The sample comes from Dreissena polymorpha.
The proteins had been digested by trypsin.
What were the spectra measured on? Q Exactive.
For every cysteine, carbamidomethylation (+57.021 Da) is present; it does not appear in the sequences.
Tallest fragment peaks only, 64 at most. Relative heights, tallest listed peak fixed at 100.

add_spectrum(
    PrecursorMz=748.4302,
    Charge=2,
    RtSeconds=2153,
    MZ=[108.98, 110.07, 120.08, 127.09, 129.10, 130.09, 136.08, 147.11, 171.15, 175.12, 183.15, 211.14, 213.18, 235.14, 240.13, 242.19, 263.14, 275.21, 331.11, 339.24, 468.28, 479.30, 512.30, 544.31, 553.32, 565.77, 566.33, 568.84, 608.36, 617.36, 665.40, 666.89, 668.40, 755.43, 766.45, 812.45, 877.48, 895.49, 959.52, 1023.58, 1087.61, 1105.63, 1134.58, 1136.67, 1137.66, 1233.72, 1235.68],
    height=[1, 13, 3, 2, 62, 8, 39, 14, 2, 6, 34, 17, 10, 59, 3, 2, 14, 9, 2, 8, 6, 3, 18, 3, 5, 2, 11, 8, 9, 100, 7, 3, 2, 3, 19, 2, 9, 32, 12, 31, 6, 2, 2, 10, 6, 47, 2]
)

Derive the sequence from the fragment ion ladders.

The uncharged mass of the precursor at m/z 748.4302 (2+) is 1494.846 Da.

y series | from C-terminus | start H2O + H+ (19.018):
y1 147.11: +128.09 = K
y2 275.21: +128.10 = K
y4 479.30: +204.09 = a gap that may be F + G (this step gives no order)
y5 566.33: +87.03 = S
y6 665.40: +99.07 = V
y7 766.45: +101.05 = T
y8 895.49: +129.04 = E
y9 1023.58: +128.09 = K
y10 1136.67: +113.09 = L/I
y11 1233.72: +97.05 = P
Delta mass, final y ion to intact peptide (MH+): 262.13 = a gap that may be V + Y (this step gives no order)

These singly charged ions give only part of the sequence: [gap 262.13]PLKETVS[gap 204.09]KK. Each L may be isoleucine.

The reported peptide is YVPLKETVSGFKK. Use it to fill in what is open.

The gap of 262.13 is YV, calculated 262.132.
The gap of 204.09 is GF, calculated 204.090.
Total: 1494.845 Da calculated, 1494.846 Da from the precursor.

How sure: 99%
Annotated peaks: [(120.08, "imm(F)"), (129.10, "y1-18"), (130.09, "y1-17"), (136.08, "imm(Y)"), (147.11, "y1"), (183.15, "int PL-28"), (211.14, "int PL"), (235.14, "a2"), (242.19, "int LK"), (263.14, "b2"), (275.21, "y2"), (339.24, "int PLK"), (468.28, "int PLKE"), (479.30, "y4"), (512.30, "y9^2+"), (566.33, "y5"), (568.84, "y10^2+"), (608.36, "y11-18^2+"), (617.36, "y11^2+"), (665.40, "y6"), (666.89, "y12^2+"), (668.40, "int PLKETV"), (766.45, "y7"), (877.48, "y8-18"), (895.49, "y8"), (1023.58, "y9"), (1136.67, "y10"), (1233.72, "y11")]